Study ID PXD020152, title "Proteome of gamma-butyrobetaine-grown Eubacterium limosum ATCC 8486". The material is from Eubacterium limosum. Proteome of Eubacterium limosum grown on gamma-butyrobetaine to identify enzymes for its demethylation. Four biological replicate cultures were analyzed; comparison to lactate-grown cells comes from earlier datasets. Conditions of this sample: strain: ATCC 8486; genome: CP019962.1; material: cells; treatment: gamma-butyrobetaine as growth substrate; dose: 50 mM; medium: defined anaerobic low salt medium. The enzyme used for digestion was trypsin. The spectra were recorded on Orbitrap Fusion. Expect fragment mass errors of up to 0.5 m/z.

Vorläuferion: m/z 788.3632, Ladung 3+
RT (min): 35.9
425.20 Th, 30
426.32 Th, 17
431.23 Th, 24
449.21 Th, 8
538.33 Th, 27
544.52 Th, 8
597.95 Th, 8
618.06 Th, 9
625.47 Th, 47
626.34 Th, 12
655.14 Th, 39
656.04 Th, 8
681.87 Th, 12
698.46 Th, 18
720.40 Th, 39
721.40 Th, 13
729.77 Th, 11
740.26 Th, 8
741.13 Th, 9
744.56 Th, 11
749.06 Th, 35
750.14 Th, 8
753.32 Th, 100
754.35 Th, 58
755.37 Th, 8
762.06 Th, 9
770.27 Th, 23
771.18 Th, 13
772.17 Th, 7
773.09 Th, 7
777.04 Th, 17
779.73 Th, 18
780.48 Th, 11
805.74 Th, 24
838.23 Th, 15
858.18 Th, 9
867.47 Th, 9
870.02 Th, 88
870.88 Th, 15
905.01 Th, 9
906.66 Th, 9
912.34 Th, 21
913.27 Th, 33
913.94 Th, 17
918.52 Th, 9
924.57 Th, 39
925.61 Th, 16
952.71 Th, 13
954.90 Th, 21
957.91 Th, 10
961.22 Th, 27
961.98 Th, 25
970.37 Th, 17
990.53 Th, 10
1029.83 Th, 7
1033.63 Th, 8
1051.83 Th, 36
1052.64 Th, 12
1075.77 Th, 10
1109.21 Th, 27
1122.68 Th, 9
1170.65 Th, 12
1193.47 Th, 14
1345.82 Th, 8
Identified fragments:
m/z 425.20: y3+
m/z 538.33: y4+ or b4+
m/z 625.47: y5+
m/z 626.34: y5+ M+1
m/z 655.14: b11++
m/z 720.40: b12++
m/z 749.06: b13++
m/z 805.74: b14++
m/z 867.47: y7+
m/z 870.02: b15++
m/z 913.27: b16++ or y16++
m/z 924.57: y8+
m/z 925.61: y8+ M+1
m/z 961.22: b17-H2O++
m/z 970.37: b17++
m/z 1051.83: b18++
m/z 1109.21: b19++
m/z 1122.68: b9+
m/z 1170.65: y10+
m/z 1193.47: b10+
ID: DVC[Carbamidomethyl]YDKDLLADMGLESIYDK, high, 99%
Mods: carbamidomethylation on C3
Formula: C102H159N23O37S2
Error: -1.3 ppm
Explained intensity: 46%
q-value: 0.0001
From protein: Carbohydrate kinase (B2M23_20665, A0AAC9QXZ4)
Protein positions: 188-207
Protein's organism: Eubacterium limosum